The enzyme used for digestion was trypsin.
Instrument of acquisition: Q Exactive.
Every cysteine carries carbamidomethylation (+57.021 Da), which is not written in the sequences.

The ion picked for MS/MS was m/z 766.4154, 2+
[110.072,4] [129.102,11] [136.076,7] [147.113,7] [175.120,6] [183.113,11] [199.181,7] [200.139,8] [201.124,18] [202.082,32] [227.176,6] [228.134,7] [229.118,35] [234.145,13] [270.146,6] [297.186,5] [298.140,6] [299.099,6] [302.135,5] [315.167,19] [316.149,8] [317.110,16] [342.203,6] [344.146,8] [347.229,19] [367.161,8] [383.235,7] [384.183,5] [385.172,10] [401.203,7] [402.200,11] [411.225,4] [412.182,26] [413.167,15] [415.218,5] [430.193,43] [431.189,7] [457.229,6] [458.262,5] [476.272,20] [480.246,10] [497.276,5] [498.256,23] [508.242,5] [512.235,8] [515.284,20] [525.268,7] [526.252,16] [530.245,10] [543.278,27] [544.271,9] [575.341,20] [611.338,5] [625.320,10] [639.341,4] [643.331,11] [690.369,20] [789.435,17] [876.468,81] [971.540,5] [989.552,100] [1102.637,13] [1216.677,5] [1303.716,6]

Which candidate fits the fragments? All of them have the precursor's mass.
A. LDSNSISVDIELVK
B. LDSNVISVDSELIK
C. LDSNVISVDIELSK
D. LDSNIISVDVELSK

LDSNIISVDVELSK, candidate D. Tally of matched b and y ions: 7 for A, 7 for B, 10 for C and 16 for D.

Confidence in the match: 99%
Fragment annotation:
147.113 y1
234.145 y2
347.229 y3
476.272 y4
575.341 y5
690.369 y6
789.435 y7
876.468 y8
989.552 y9
1102.637 y10
1216.677 y11
1303.716 y12
229.118 b2
316.149 b3
430.193 b4
543.278 b5
129.102 y1-H2O
458.262 y4-H2O
971.540 y9-H2O
298.140 b3-H2O
412.182 b4-H2O
413.167 b4-NH3
525.268 b5-H2O
526.252 b5-NH3
639.341 b6-NH3
201.124 a2
402.200 a4
515.284 a5
199.181 internal II-CO
200.139 internal NI-CO
202.082 internal SN
227.176 internal II
228.134 internal NI
299.099 internal DSN-H2O
302.135 internal SVD
315.167 internal SNI
317.110 internal DSN
342.203 internal VEL
344.146 internal DVE
401.203 internal SVDV
415.218 internal ISVD
457.229 internal DVEL